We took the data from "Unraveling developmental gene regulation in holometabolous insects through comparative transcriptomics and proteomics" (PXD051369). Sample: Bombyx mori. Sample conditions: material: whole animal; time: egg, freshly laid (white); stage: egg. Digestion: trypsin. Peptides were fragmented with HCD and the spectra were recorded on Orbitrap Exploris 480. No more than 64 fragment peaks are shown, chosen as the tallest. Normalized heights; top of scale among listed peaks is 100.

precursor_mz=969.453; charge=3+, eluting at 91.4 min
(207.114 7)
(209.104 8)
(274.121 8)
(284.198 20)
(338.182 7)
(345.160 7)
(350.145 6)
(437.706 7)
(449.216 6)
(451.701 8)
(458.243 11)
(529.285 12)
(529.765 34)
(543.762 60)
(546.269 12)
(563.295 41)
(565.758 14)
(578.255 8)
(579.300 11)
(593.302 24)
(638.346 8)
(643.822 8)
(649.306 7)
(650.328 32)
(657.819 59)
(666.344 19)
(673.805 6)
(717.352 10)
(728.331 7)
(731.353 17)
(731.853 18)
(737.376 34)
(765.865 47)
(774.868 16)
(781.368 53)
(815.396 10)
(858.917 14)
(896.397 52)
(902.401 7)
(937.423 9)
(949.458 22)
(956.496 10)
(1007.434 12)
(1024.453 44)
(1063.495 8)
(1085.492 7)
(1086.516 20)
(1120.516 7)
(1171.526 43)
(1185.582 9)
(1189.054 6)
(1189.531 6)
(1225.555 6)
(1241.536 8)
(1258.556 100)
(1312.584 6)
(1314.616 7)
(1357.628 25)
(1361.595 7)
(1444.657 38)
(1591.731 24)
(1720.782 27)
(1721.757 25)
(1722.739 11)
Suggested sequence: no confident match
Measured neutral mass: 2905.337 Da